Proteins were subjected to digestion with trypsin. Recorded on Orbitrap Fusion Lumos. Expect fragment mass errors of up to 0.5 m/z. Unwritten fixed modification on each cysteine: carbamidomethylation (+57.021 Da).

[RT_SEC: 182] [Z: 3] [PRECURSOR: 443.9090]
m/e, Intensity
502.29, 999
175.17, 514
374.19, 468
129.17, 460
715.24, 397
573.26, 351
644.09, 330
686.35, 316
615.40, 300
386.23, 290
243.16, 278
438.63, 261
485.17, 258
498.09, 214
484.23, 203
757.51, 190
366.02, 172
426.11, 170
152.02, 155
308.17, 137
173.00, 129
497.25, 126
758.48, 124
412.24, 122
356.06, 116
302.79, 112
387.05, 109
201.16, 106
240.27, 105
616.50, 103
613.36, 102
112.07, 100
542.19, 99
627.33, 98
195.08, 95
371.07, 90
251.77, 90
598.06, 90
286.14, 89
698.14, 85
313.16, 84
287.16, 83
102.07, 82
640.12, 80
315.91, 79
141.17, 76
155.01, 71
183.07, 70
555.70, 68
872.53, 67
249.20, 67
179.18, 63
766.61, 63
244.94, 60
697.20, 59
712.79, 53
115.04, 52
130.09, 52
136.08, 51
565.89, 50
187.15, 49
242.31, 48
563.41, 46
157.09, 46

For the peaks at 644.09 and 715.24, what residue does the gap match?
The difference is 71.15, which corresponds to alanine (A), residue mass 71.04.

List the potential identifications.
1. KAEEDAALQAKR - 99%

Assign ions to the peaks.
y1-H2O: 157.09
y1: 175.17
b2-NH3: 183.07
y4 2+: 251.77
y5 2+: 308.17
y3: 374.19
y4-H2O: 484.23
y4-NH3: 485.17
y4: 502.29
y10 2+: 565.89
b5: 573.26
y5: 615.40
y5 iso1: 616.50
b6: 644.09
y6: 686.35
b7-H2O: 697.20
b7: 715.24
y7: 757.51
y8: 872.53

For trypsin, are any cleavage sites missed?
2 skipped, after K1 and K11.

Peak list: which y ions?
y1, y3, y4, y5, y6, y7, y8 and y10.

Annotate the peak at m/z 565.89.
The identity of the m/z 565.89 peak is y10 2+: the last 10 residues (EEDAALQAKR), charge 2+.